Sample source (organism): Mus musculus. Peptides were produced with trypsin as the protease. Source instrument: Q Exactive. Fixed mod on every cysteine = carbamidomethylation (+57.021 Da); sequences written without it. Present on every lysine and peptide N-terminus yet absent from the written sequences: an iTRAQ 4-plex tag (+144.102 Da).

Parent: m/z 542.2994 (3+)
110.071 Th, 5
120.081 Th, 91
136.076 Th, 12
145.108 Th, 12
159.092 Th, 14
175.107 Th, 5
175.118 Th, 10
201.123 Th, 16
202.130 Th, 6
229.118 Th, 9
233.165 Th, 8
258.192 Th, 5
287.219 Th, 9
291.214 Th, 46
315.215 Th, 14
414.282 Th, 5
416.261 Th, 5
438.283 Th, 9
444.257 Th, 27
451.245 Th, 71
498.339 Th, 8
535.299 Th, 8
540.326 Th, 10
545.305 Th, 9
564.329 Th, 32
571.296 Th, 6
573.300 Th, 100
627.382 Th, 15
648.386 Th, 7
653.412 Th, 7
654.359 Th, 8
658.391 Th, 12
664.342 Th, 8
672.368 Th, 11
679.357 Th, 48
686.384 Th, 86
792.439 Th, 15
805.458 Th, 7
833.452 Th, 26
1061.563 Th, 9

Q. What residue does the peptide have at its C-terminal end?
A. Lysine, symbol K.

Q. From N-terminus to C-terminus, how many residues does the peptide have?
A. Residues: 11.

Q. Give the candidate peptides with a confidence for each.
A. GIEELFLDLCK
Match confidence: 0.99

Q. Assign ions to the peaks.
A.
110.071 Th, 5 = ?
120.081 Th, 91 = immonium F
136.076 Th, 12 = ?
145.108 Th, 12 = tag ion
159.092 Th, 14 = ?
175.107 Th, 5 = ?
175.118 Th, 10 = ?
201.123 Th, 16 = int LD-28
202.130 Th, 6 = b1
229.118 Th, 9 = int LD
233.165 Th, 8 = ?
258.192 Th, 5 = ?
287.219 Th, 9 = a2
291.214 Th, 46 = y1
315.215 Th, 14 = b2
414.282 Th, 5 = ?
416.261 Th, 5 = a3
438.283 Th, 9 = ?
444.257 Th, 27 = b3
451.245 Th, 71 = y2
498.339 Th, 8 = ?
535.299 Th, 8 = ?
540.326 Th, 10 = ?
545.305 Th, 9 = a4
564.329 Th, 32 = y3
571.296 Th, 6 = ?
573.300 Th, 100 = b4
627.382 Th, 15 = ?
648.386 Th, 7 = ?
653.412 Th, 7 = ?
654.359 Th, 8 = ?
658.391 Th, 12 = a5
664.342 Th, 8 = ?
672.368 Th, 11 = ?
679.357 Th, 48 = y4
686.384 Th, 86 = b5
792.439 Th, 15 = y5
805.458 Th, 7 = a6
833.452 Th, 26 = b6
1061.563 Th, 9 = b8

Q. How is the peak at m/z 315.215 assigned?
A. m/z: 315.215 | Ion: b2 | Description: the first 2 residues (GI), charge 1+